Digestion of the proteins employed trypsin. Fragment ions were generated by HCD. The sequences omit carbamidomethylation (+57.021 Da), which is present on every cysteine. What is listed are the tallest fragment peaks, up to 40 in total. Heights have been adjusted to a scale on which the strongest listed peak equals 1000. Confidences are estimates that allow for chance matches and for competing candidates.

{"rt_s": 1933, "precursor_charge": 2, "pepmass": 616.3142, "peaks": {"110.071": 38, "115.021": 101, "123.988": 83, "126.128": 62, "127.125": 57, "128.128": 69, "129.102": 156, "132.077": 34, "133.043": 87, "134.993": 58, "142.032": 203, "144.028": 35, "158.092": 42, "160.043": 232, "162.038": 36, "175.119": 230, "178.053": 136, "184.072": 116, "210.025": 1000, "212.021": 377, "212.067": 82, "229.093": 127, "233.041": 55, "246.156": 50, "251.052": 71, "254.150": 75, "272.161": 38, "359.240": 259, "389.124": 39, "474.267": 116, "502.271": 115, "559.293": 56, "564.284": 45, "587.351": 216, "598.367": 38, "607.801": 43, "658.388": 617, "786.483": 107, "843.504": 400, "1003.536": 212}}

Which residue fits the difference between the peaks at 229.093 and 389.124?
With a residue mass of 160.031, cysteine (C) with carbamidomethylation matches the gap of 160.031.

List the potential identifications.
NNCGKALDIAR - confident

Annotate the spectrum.
133.04 imm. C(cam), 158.09 y1-17, 175.12 y1, 212.07 b2-17, 229.09 b2, 246.16 y2, 359.24 y3, 389.12 b3, 474.27 y4, 502.27 y9^2, 559.29 y10^2, 587.35 y5, 607.80 parent-17^2, 658.39 y6, 786.48 y7, 843.50 y8, 1003.54 y9

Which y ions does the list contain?
y1, y2, y3, y4, y5, y6, y7, y8, y9 and y10.